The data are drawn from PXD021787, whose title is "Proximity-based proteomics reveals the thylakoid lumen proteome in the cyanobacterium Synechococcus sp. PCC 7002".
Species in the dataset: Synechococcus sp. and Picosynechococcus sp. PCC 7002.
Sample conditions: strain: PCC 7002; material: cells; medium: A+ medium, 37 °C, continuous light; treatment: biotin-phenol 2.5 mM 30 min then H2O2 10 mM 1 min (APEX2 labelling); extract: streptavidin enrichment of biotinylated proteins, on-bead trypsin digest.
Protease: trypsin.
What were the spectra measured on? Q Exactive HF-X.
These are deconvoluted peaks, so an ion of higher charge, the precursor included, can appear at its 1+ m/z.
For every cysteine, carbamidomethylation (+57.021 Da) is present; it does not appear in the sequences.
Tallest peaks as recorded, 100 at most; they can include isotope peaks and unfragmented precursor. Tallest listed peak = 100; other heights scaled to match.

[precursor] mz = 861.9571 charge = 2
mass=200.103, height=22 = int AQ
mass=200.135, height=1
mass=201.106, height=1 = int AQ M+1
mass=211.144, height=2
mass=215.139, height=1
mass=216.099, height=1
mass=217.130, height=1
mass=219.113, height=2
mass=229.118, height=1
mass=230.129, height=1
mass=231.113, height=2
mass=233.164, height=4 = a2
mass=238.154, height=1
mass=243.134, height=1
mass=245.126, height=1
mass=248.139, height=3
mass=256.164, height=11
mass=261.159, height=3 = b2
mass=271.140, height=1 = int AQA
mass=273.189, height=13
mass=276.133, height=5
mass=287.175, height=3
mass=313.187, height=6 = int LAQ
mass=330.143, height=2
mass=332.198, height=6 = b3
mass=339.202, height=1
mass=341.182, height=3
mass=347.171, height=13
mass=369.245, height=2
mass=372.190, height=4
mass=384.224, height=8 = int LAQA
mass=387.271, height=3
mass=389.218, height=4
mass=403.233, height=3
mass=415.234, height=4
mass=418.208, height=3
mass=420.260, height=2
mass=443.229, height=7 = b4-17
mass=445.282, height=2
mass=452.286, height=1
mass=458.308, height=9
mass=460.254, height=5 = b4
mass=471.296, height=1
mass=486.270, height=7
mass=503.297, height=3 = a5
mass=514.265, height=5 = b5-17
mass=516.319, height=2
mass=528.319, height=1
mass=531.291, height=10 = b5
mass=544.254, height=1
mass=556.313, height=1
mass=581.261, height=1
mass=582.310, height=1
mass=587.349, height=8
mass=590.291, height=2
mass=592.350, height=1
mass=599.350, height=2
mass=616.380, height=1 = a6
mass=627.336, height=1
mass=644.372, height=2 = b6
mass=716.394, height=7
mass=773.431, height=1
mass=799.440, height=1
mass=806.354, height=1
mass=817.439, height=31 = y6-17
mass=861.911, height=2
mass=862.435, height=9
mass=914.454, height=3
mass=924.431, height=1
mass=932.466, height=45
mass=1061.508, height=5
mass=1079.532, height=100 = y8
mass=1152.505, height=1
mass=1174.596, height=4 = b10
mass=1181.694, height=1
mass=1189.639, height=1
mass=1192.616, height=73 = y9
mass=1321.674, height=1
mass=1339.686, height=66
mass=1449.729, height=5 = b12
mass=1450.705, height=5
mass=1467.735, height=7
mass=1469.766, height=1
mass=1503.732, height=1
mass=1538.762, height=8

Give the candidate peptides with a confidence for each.
* FLAQALMNERM[Oxidation]KVR, probability 95%

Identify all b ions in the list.
b2, b3, b4, b5, b6, b10 and b12.

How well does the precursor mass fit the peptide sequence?
Since the calculated m/z is 861.9607, the error works out to -4.2 ppm.

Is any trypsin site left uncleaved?
2, C-terminal to R10 and K12.

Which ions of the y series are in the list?
y8 and y9.